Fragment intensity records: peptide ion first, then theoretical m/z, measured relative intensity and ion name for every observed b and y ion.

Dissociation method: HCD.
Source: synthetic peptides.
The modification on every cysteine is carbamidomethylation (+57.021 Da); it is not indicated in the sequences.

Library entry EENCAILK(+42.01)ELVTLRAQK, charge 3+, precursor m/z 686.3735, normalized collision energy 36
147.113 100 y1
259.092 70 b2
502.310 220 y4
614.375 260 y10 2+
615.394 230 y5
670.917 430 y11 2+
716.441 999 y6
727.459 180 y12 2+
762.977 190 y13 2+
815.510 829 y7
928.594 659 y8
1057.636 859 y9
1227.742 380 y10
1340.826 230 y11

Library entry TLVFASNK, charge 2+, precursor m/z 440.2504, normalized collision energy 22
215.139 929 b2
261.156 20 y2
314.207 160 b3
333.184 100 y6 2+
348.188 50 y3
389.727 20 y7 2+
419.225 140 y4
566.293 539 y5
665.362 999 y6
778.446 20 y7

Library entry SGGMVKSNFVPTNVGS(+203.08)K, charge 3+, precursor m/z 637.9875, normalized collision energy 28
147.113 30 y1
202.082 70 b3
333.123 180 b4
432.191 200 b5
453.232 80 y7 2+
454.718 100 b9 2+
494.246 20 y3
560.286 70 b6
603.303 10 b12 2+
647.318 50 b7
707.357 30 y5
709.858 20 b14 2+
761.361 200 b8
855.940 999 y14 2+
905.457 579 y7
908.429 759 b9
1007.498 370 b10
1151.594 10 y9
1319.641 10 b13
1418.710 30 b14

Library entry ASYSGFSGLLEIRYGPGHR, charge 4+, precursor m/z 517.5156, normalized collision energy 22
159.076 130 b2
175.119 20 y1
399.888 230 y10 3+
409.172 40 b4
421.723 40 y7 2+
437.582 30 y11 3+
456.590 30 y12 3+
466.193 20 b5
466.252 20 y4
478.265 300 y8 2+
485.600 110 y13 3+
534.623 40 y14 3+
542.786 739 y9 2+
553.630 50 y15 3+
582.641 200 y16 3+
599.328 999 y10 2+
636.995 320 y17 3+
655.870 130 y11 2+
666.006 20 y18 3+
684.381 340 y12 2+
686.337 20 y6
727.897 420 y13 2+
757.315 70 b8
801.431 60 y14 2+
829.942 160 y15 2+
870.399 90 b9
873.458 130 y16 2+

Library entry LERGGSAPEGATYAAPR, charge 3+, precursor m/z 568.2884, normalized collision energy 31
175.119 40 y1
243.134 10 b2
272.172 110 y2
289.158 50 y5 2+
336.177 30 b7 2+
339.682 30 y6 2+
343.209 250 y3
384.704 140 b8 2+
399.235 20 b3
414.246 769 y4
449.225 70 b9 2+
477.736 190 b10 2+
513.254 100 b11 2+
516.759 200 y10 2+
563.778 70 b12 2+
577.309 609 y5
600.310 120 b6
671.347 999 b7
678.357 529 y6
749.394 110 y7
806.416 380 y8
897.442 190 b9
935.458 140 y9
954.464 170 b10
1025.501 140 b11
1032.511 30 y10
1126.549 60 b12

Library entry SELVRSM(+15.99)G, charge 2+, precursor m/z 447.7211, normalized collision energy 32
217.082 779 b2
310.107 40 y3
330.166 70 b3
339.684 20 y6 2+
466.208 280 y4
565.276 589 y5
585.336 50 b5
672.367 20 b6
678.360 999 y6
807.403 50 y7

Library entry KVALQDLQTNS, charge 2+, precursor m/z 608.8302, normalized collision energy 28
106.050 50 y1
220.093 410 y2
228.171 100 b2
299.208 170 b3
321.140 330 y3
328.192 30 b6 2+
384.734 120 b7 2+
412.292 280 b4
448.764 140 b8 2+
449.199 110 y4
499.287 170 b9 2+
540.350 310 b5
556.309 70 b10 2+
562.283 30 y5
655.377 440 b6
768.461 569 b7
805.369 40 y7
896.520 999 b8
918.453 40 y8
997.568 470 b9

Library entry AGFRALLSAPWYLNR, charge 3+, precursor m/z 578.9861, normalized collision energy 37
175.119 120 y1
289.162 80 y2
402.246 250 y3
408.740 10 b8 2+
424.724 370 y6 2+
432.235 80 b4
503.272 60 b5
565.309 999 y4
616.357 230 b6
729.441 140 b7
751.389 839 y5
816.473 330 b8
848.441 869 y6
887.510 470 b9
919.478 40 y7
1006.510 80 y8